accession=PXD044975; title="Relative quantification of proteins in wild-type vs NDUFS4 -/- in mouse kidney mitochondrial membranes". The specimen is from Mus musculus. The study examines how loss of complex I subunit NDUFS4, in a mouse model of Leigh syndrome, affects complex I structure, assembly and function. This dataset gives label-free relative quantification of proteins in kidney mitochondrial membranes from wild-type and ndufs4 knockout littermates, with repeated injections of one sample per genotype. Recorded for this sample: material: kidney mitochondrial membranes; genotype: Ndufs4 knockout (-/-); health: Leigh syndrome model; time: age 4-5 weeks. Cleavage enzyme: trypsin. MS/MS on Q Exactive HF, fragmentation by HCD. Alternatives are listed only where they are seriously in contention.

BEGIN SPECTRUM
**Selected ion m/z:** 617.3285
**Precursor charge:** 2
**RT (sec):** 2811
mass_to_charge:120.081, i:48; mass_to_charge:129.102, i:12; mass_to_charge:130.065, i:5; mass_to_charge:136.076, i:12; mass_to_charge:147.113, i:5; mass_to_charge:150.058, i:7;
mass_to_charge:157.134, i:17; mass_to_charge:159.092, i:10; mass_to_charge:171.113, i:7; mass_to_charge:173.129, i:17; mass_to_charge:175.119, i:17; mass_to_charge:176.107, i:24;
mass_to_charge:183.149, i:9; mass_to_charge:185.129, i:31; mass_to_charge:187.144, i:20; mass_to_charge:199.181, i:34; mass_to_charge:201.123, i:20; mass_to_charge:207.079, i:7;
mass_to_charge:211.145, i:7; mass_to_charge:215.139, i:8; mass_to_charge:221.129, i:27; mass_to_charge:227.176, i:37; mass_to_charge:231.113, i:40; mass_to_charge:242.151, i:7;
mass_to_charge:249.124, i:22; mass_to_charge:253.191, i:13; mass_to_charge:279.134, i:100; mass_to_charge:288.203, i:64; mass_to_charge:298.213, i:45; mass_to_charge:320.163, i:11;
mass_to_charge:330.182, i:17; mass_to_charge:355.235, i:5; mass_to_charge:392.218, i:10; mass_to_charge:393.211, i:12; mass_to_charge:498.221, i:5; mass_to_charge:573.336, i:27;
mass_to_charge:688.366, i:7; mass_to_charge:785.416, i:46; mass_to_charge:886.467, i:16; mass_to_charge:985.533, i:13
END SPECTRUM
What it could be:
- FTVTPDGIDLR - 0.99
Modified residues: none
Bond coverage: 7 of 10
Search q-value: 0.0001
From protein: Carnitine O-palmitoyltransferase 1, liver isoform (Cpt1a, P97742)
Protein positions: 12-22
Cleavage: one end was not made by the enzyme
Peaks accounted for:
mz,ion
120.081,Imm-F
171.113,int(GI)
173.129,int(TV-CO)
175.119,y1
201.123,int(TV)
221.129,a2
231.113,b2-H2O
249.124,b2
288.203,y2
330.182,b3-H2O
393.211,y7²⁺
498.221,int(PDGID)
573.336,y5
688.366,y6
785.416,y7
886.467,y8
985.533,y9